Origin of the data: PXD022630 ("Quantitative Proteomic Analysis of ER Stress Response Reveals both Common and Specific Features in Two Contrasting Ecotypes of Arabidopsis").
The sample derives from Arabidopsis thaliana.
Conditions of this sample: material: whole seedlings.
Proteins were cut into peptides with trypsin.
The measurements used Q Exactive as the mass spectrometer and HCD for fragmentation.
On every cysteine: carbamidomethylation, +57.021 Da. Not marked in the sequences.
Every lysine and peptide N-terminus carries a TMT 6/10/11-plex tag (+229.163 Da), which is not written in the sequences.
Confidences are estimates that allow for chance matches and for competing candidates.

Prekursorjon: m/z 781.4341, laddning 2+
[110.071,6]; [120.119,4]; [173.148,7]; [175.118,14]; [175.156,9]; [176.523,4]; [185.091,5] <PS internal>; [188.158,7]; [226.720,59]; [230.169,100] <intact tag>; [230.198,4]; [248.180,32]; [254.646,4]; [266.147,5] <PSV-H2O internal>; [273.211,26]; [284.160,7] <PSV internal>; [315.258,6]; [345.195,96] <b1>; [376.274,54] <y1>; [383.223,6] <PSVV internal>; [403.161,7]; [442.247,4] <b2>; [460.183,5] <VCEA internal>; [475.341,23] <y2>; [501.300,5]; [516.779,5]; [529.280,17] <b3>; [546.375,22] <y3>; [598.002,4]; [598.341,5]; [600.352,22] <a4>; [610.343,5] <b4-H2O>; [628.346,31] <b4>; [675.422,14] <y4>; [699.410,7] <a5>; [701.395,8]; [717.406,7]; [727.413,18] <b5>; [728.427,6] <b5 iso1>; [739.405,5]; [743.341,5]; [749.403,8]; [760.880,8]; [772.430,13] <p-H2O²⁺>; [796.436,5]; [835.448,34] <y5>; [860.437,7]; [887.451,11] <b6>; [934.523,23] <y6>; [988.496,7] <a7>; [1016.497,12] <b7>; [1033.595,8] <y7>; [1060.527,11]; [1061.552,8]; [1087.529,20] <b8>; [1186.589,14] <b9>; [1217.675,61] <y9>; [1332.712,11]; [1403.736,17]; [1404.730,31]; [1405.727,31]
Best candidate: DPSVVCEAVK [0.99]
PTMs: only the fixed ones; Monoisotopic mass: 1560.8587 Da; Share of listed intensity explained: 64%; Bond coverage: 9 of 9; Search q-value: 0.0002; Residues the ladder does not order: none